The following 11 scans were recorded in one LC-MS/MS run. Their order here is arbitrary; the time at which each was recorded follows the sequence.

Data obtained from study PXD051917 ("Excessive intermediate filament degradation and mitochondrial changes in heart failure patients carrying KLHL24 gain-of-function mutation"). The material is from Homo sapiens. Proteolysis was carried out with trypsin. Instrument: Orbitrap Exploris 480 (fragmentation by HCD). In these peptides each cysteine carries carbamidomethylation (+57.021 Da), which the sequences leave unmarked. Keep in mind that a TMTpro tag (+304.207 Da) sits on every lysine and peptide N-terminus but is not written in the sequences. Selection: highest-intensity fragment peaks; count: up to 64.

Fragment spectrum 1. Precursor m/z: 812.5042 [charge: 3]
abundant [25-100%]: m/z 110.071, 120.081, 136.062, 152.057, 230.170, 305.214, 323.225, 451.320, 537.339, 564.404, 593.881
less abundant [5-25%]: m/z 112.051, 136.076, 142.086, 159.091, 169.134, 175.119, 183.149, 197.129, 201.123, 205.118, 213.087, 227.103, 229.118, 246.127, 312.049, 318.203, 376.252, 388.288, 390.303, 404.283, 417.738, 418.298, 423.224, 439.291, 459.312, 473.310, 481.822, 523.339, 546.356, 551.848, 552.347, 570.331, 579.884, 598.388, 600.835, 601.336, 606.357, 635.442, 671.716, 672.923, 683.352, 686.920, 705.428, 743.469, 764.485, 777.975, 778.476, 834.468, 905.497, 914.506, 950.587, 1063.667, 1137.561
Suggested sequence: KAHQLWLSVEALK
P(correct): 98%
Interpreted peaks: 110.071 -> Imm-H | 451.320 -> y1 | 537.339 -> b4 2+ | 305.214 -> whole tag | 564.404 -> y2 | 593.881 -> b5 2+ | 473.310 -> b3 2+ | 635.442 -> y3 | 686.920 -> b6 2+ | 950.587 -> y6 | 764.485 -> y4 | 159.091 -> Imm-W | 743.469 -> b7 2+ | 778.476 -> b8-H2O 2+ isotope | 777.975 -> b8-H2O 2+ | 1063.667 -> y7
Elution time: 108.3 minutes

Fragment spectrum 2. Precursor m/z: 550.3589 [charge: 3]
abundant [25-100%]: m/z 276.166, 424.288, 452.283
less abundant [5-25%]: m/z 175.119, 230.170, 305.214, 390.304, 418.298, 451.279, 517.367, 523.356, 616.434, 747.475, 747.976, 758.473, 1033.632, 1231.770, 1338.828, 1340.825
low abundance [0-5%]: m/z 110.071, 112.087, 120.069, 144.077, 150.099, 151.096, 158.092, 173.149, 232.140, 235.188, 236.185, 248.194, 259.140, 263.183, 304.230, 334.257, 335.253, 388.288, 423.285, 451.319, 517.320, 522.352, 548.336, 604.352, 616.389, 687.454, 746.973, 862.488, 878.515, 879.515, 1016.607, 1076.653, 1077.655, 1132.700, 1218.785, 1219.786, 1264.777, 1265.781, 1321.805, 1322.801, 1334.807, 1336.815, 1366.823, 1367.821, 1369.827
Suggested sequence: IVVPLKDTR
P(correct): 99%
Interpreted peaks: 276.166 -> y2 | 305.214 -> whole tag | 418.298 -> b1 | 1033.632 -> y6 | 517.367 -> b2 | 175.119 -> y1 | 616.434 -> b3 | 758.473 -> internal-PLKD | 1231.770 -> y8 | 390.304 -> a1 | 1132.700 -> y7 | 259.140 -> y2-NH3 | 687.454 -> b7 2+ | 158.092 -> y1-NH3 | 1016.607 -> y6-NH3 | 517.320 -> y6 2+ | 112.087 -> Imm-R-NH3 | 616.389 -> y8 2+
Elution time: 90.9 minutes

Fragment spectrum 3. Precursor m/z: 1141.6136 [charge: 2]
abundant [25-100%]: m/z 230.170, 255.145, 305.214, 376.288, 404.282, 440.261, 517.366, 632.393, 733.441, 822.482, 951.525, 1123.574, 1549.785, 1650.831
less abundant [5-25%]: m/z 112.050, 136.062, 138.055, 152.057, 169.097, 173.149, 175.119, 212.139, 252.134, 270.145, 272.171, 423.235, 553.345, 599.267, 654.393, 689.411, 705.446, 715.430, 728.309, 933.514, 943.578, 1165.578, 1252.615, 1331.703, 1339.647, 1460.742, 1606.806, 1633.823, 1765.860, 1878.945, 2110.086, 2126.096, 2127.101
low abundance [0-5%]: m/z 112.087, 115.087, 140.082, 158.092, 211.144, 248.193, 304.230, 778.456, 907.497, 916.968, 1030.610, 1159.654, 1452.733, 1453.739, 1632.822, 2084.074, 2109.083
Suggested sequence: VLDTPLSEGDEPATLPAPR
P(correct): 99%
Interpreted peaks: 632.393 -> b3 | 951.525 -> y9 | 404.282 -> b1 | 822.482 -> y8 | 376.288 -> a1 | 305.214 -> whole tag | 440.261 -> y4 | 255.145 -> y2-NH3 | 1549.785 -> y15 | 733.441 -> b4 | 1650.831 -> y16 | 1123.574 -> y11 | 517.366 -> b2 | 423.235 -> y4-NH3 | 272.171 -> y2 | 1339.647 -> y13 | 553.345 -> y5 | 1878.945 -> y18 | 705.446 -> a4 | 943.578 -> b6 | 933.514 -> y9-H2O | 175.119 -> y1 | 252.134 -> internal-PAT-H2O | 1765.860 -> y17 | 1331.703 -> b10 | 654.393 -> y6 | 1252.615 -> y12 | 1633.823 -> y16-H2O isotope | 169.097 -> internal-PA | 715.430 -> b4-H2O | 599.267 -> internal-PLSEGD | 1460.742 -> b11 | 270.145 -> internal-PAT | 1632.822 -> y16-H2O | 112.087 -> Imm-R-NH3 | 1030.610 -> b7 | 1159.654 -> b8 | 211.144 -> internal-PL | 1453.739 -> y14 isotope | 1452.733 -> y14 | 158.092 -> y1-NH3
Elution time: 103.9 minutes

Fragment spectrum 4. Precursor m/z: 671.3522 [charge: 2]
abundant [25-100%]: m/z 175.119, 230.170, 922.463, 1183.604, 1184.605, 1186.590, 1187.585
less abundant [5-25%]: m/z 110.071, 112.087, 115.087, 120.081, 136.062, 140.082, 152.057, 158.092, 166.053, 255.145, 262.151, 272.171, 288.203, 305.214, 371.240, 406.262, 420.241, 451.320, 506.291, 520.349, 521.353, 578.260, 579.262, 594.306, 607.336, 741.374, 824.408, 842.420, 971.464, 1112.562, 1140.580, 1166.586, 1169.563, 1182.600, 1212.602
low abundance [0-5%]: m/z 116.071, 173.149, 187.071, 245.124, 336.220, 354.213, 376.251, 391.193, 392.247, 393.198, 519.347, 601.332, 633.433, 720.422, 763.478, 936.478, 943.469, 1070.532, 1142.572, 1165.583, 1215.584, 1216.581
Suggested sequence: DSSFTEVPR
P(correct): 99%
Interpreted peaks: 175.119 -> y1 | 922.463 -> y8 | 255.145 -> y2-NH3 | 272.171 -> y2 | 371.240 -> y3 | 158.092 -> y1-NH3 | 971.464 -> b6 | 305.214 -> whole tag | 112.087 -> Imm-R-NH3 | 420.241 -> b1 | 120.081 -> Imm-F | 594.306 -> b3 | 741.374 -> b4 | 842.420 -> b5 | 824.408 -> b5-H2O | 943.469 -> a6 | 392.247 -> a1 | 601.332 -> y5 | 1070.532 -> b7 | 354.213 -> y3-NH3
Elution time: 70.8 minutes

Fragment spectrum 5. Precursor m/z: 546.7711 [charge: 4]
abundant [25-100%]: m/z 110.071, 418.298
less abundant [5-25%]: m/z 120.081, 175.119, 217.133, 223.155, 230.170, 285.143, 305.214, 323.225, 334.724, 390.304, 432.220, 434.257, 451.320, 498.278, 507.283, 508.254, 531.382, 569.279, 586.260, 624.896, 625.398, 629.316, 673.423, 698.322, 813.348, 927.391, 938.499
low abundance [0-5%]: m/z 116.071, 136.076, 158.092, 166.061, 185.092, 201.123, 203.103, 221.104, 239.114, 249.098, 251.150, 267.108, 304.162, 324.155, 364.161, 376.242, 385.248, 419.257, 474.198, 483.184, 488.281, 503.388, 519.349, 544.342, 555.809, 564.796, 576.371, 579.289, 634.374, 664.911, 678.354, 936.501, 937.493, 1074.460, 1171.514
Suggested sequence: LIHTEDPFNDEHQER
P(correct): 99%
Interpreted peaks: 110.071 -> Imm-H | 418.298 -> b1 | 531.382 -> b2 | 175.119 -> y1 | 120.081 -> Imm-F | 507.283 -> b6 2+ | 432.220 -> y3 | 569.279 -> y4 | 305.214 -> whole tag | 498.278 -> b6-H2O 2+ | 927.391 -> y7 | 285.143 -> y4 2+ | 390.304 -> a1 | 698.322 -> y5 | 334.724 -> b3 2+ | 813.348 -> y6 | 223.155 -> internal-IH-CO | 586.260 -> y9 2+ | 1171.514 -> y9 | 249.098 -> internal-EH-H2O | 304.162 -> y2 | 1074.460 -> y8 | 158.092 -> y1-NH3 | 385.248 -> b4 2+ | 267.108 -> internal-EH | 555.809 -> b7 2+ | 483.184 -> internal-HTED | 221.104 -> internal-HT-H2O | 251.150 -> internal-IH | 239.114 -> internal-HT | 503.388 -> a2 | 376.242 -> b4-H2O 2+ | 474.198 -> internal-DPFN
Elution time: 77.6 minutes

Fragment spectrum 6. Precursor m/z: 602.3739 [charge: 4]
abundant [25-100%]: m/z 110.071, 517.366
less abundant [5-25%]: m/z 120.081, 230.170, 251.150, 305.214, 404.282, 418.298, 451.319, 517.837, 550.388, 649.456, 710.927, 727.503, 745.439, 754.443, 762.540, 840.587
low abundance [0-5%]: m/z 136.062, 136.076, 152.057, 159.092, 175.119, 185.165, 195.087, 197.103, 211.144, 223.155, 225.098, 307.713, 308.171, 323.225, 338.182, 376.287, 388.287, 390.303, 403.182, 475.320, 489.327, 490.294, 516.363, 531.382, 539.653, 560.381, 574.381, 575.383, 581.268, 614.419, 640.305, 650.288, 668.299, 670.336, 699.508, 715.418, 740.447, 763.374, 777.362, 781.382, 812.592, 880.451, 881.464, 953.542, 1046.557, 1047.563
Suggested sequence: VLPILHGLGTDSHLVVK
P(correct): 99%
Interpreted peaks: 110.071 -> Imm-H | 517.366 -> b2 | 550.388 -> y2 | 451.319 -> y1 | 649.456 -> y3 | 727.503 -> b4 | 404.282 -> b1 | 840.587 -> b5 | 517.837 -> b7 2+ | 754.443 -> b12 2+ | 710.927 -> b11 2+ | 745.439 -> b12-H2O 2+ | 762.540 -> y4 | 305.214 -> whole tag | 251.150 -> internal-LH | 223.155 -> internal-LH-CO | 699.508 -> a4 | 195.087 -> internal-HG | 225.098 -> internal-SH | 489.327 -> b6 2+ | 376.287 -> a1 | 614.419 -> b3 | 574.381 -> b8 2+ | 338.182 -> internal-SHL | 812.592 -> a5 | 308.171 -> internal-LHG | 197.103 -> internal-SH-CO | 211.144 -> internal-LP | 715.418 -> y11 2+
Elution time: 115.1 minutes

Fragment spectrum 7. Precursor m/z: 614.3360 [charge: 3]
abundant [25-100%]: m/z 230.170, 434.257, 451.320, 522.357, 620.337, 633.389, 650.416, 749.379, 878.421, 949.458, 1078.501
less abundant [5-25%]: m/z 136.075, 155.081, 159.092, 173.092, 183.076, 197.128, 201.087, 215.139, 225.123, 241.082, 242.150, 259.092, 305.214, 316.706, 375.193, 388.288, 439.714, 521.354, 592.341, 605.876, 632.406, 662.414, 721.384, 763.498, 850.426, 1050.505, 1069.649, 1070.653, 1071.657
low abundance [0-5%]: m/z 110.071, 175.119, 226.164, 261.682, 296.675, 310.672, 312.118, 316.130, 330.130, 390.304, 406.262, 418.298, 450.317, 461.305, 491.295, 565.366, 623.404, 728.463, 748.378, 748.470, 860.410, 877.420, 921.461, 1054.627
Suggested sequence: EWEEAELQAK
P(correct): 99%
Interpreted peaks: 522.357 -> y2 | 451.320 -> y1 | 749.379 -> b3 | 878.421 -> b4 | 434.257 -> b1 | 1078.501 -> b6 | 620.337 -> b2 | 949.458 -> b5 | 650.416 -> y3 | 633.389 -> y3-NH3 | 201.087 -> internal-EA | 305.214 -> whole tag | 850.426 -> a4 | 242.150 -> internal-LQ | 721.384 -> a3 | 183.076 -> internal-EA-H2O | 1050.505 -> a6 | 241.082 -> internal-EE-H2O | 763.498 -> y4 | 259.092 -> internal-EE | 632.406 -> y3-H2O | 159.092 -> Imm-W | 173.092 -> internal-EA-CO | 592.341 -> a2 | 406.262 -> a1 | 921.461 -> a5 | 860.410 -> b4-H2O | 226.164 -> y1 2+ | 316.130 -> internal-WE | 261.682 -> y2 2+ | 312.118 -> internal-EEA-H2O | 330.130 -> internal-EEA
Elution time: 89.6 minutes

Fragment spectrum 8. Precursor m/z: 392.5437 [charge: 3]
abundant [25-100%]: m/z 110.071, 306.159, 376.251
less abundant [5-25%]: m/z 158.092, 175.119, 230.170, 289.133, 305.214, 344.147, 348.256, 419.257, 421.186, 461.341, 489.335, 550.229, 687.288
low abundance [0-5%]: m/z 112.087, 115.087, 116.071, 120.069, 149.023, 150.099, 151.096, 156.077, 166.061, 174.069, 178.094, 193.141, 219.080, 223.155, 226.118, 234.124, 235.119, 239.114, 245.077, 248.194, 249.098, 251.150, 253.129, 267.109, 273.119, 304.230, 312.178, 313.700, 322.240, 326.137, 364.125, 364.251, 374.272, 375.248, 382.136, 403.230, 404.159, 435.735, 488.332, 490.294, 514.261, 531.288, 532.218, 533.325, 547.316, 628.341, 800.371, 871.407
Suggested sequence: ALHEDMR
P(correct): 99%
Interpreted peaks: 110.071 -> Imm-H | 306.159 -> y2 | 376.251 -> b1 | 305.214 -> whole tag | 175.119 -> y1 | 489.335 -> b2 | 550.229 -> y4 | 348.256 -> a1 | 687.288 -> y5 | 158.092 -> y1-NH3 | 344.147 -> y5 2+ | 289.133 -> y2-NH3 | 421.186 -> y3 | 461.341 -> a2 | 382.136 -> internal-HED | 267.109 -> internal-HE | 800.371 -> y6 | 112.087 -> Imm-R-NH3 | 364.125 -> internal-HED-H2O | 239.114 -> internal-HE-CO | 435.735 -> b5 2+ | 532.218 -> y4-H2O | 245.077 -> internal-ED | 251.150 -> internal-LH | 313.700 -> b3 2+ | 249.098 -> internal-HE-H2O | 223.155 -> internal-LH-CO | 404.159 -> y3-NH3
Elution time: 50.2 minutes

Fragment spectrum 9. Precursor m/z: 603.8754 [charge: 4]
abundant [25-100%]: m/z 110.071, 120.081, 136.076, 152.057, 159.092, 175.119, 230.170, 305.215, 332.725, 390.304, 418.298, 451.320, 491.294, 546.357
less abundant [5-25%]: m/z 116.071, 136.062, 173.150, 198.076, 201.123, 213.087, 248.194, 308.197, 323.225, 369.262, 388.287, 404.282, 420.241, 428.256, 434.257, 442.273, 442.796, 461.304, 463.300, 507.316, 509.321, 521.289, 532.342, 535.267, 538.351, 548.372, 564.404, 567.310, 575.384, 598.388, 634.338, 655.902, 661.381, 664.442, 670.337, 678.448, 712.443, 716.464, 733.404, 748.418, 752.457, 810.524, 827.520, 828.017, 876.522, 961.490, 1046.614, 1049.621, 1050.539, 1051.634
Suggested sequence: KFPLDTLIPDGKR
P(correct): 99%
Interpreted peaks: 305.215 -> whole tag | 120.081 -> Imm-F | 175.119 -> y1 | 332.725 -> y3 2+ | 876.522 -> y5 | 664.442 -> y3 | 369.262 -> b1 2+ | 655.902 -> b6 2+ | 442.796 -> b2 2+ | 712.443 -> b7 2+
Elution time: 105.5 minutes

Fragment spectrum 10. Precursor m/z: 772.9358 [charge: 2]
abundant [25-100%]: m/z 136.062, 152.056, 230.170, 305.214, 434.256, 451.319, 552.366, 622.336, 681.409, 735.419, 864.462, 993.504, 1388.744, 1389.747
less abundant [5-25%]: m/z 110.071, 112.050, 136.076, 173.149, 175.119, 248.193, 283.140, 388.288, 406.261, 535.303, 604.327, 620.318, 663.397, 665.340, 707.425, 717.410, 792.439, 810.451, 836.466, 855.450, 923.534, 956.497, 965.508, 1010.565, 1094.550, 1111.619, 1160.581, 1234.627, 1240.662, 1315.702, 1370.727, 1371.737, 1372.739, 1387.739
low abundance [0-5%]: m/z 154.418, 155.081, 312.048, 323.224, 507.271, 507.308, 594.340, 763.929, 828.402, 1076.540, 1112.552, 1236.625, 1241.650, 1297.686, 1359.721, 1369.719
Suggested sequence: ETSLEETK
P(correct): 99%
Interpreted peaks: 434.256 -> b1 | 451.319 -> y1 | 864.462 -> b5 | 305.214 -> whole tag | 622.336 -> b3 | 552.366 -> y2 | 993.504 -> b6 | 681.409 -> y3 | 735.419 -> b4 | 810.451 -> y4 | 535.303 -> b2 | 1111.619 -> y7 | 707.425 -> a4 | 406.261 -> a1 | 1094.550 -> b7 | 604.327 -> b3-H2O | 923.534 -> y5 | 1010.565 -> y6 | 663.397 -> y3-H2O | 717.410 -> b4-H2O | 792.439 -> y4-H2O | 836.466 -> a5 | 965.508 -> a6 | 1076.540 -> b7-H2O | 594.340 -> a3 | 763.929 -> precursor-H2O 2+ | 507.308 -> a2
Elution time: 68.2 minutes

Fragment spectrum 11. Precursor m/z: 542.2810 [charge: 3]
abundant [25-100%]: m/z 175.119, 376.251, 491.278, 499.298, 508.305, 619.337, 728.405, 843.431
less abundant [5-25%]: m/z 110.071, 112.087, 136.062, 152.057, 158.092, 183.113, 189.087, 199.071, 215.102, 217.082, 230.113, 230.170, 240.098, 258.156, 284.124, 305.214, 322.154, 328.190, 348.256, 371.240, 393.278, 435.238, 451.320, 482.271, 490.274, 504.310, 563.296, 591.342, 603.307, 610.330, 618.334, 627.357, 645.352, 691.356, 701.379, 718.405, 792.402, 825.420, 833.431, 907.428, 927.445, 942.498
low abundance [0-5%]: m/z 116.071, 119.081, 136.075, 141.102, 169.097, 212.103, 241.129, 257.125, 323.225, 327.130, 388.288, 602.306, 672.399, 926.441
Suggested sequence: ADQVDTQQLM[+15.9949]R
P(correct): 99%
Interpreted peaks: 619.337 -> b3 | 491.278 -> b2 | 843.431 -> y7-CH4SO | 175.119 -> y1 | 376.251 -> b1 | 728.405 -> y6-CH4SO | 499.298 -> y4-CH4SO | 305.214 -> whole tag | 627.357 -> y5-CH4SO | 371.240 -> y3-CH4SO | 591.342 -> a3 | 563.296 -> y4 | 258.156 -> y2-CH4SO | 833.431 -> b5 | 348.256 -> a1 | 435.238 -> y3 | 718.405 -> b4 | 199.071 -> internal-DT-H2O | 322.154 -> y2 | 907.428 -> y7 | 230.113 -> internal-TQ | 158.092 -> y1-NH3 | 112.087 -> Imm-R-NH3 | 691.356 -> y5 | 217.082 -> internal-DT | 792.402 -> y6 | 942.498 -> y8-CH4SO | 189.087 -> internal-DT-CO | 215.102 -> internal-VD | 701.379 -> b4-NH3 | 212.103 -> internal-TQ-H2O | 602.306 -> b3-NH3 | 257.125 -> internal-QQ
Elution time: 61.7 minutes